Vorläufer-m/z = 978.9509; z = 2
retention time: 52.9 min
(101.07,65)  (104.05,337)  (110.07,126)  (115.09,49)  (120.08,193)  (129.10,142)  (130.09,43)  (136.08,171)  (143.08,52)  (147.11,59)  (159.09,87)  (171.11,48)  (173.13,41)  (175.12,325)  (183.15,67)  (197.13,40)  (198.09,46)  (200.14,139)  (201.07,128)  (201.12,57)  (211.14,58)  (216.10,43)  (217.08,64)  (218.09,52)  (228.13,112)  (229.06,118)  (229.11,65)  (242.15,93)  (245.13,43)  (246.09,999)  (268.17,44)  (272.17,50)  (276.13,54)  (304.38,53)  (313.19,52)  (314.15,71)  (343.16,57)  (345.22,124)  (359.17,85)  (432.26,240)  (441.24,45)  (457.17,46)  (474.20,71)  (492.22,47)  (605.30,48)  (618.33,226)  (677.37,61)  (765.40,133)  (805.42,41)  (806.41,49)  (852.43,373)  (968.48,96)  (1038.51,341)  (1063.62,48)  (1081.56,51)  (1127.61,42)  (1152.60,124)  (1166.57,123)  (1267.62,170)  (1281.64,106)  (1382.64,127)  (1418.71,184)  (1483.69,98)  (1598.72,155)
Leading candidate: MNIDTDTQWAYWSGIR (secure)
Modified residues: none
Molecular formula: C87H125N23O27S
Calculated monoisotopic mass: 1955.8836 Da
Share of listed intensity explained: 63%
Bonds covered: 12 of 15
Precursor neutral mass: 1955.887 Da
Stretches of unproven order: M1-N2, A10-Y11, G14-I15
Fragment assignments:
246.09,b2
852.43,y7
1038.51,y8
104.05,immonium M
175.12,y1
432.26,y4
618.33,y5
136.08,immonium Y
1267.62,y10
1598.72,y13
200.14,int NI-CO
1382.64,y11
345.22,y3
1166.57,y9
229.06,b2-NH3
228.13,int NI
1483.69,y12
159.09,immonium W
359.17,b3
474.20,b4
101.07,immonium Q
217.08,int DT
343.16,int NID
218.09,a2
171.11,int GI
457.17,b4-NH3

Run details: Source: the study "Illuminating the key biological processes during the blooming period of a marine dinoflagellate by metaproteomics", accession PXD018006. Sample from Prorocentrum donghaiense. Metaproteomic comparison of field-collected cells of the bloom-forming marine dinoflagellate Prorocentrum donghaiense at non-bloom, mid-bloom and late-bloom stages, asking how high biomass growth is sustained under low CO2 and inorganic nutrients. The deposited runs appear to be high-pH fractions of peptide samples. The sample: material: cells (field phytoplankton); setting: coastal sea, dinoflagellate bloom area; extract: tryptic peptides, high-pH reversed-phase fraction. Proteolytic enzyme: trypsin. Instrument: Q Exactive HF (fragmentation by HCD).